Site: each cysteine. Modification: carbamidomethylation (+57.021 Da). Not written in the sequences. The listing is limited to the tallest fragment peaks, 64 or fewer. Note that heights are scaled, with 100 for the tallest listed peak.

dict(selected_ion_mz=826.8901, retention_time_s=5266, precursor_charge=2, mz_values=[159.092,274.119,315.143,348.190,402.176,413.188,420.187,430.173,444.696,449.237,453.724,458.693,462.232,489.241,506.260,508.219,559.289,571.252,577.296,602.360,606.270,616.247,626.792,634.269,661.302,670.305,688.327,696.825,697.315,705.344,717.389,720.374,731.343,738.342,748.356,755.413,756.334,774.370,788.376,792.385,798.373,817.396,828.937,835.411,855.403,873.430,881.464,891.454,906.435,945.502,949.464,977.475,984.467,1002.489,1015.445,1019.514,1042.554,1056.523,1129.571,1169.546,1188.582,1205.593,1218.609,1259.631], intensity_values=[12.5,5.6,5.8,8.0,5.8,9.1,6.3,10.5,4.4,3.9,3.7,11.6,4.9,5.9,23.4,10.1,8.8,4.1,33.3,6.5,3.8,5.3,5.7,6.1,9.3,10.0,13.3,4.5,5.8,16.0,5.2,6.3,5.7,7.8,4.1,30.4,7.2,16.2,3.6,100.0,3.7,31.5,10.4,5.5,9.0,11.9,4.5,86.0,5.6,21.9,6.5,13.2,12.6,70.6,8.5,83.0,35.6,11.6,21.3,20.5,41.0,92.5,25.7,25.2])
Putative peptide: SSSWWQVSQAGTSNK - confident, 99%
Mods: none
Monoisotopic mass: 1651.7590 Da
Cleavages seen: 8 of 14
Observed mass: 1651.766 Da
Termini: one end was not made by the enzyme
Stretches of unproven order: S1-W4, S8-Q9, S13-K15
Peaks accounted for: y8 at 792.385; y11 at 1205.593; y9 at 891.454; y10 at 1019.514; y10-NH3 at 1002.489; y11-NH3 at 1188.582; y6 at 577.296; y5 at 506.260; y8-H2O at 774.370; y7-NH3 at 688.327; W immonium at 159.092; b4-H2O at 430.173; y6-H2O at 559.289; y3 at 348.190; b5 at 634.269; int(WQ) at 315.143; y13-NH3^2+ at 731.343; int(SW) at 274.119; b5-H2O at 616.247; y4 at 449.237; a5 at 606.270

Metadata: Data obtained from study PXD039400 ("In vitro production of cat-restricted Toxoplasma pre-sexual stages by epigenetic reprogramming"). Species listed for the study: Homo sapiens and Toxoplasma gondii RH. Recorded for this sample: strain: RH AP2XII-1 mAID / AP2XI-2 mAID; material: infected human foreskin fibroblast cells; genotype: AP2XII-1 and AP2XI-2 conditional double knockdown (auxin-inducible degron); treatment: indole-3-acetic acid (AP2 depletion); time: 48 h; medium: DMEM with 10% fetal bovine serum. The proteins underwent trypsin digestion. Mass spectrometer used: Q Exactive HF.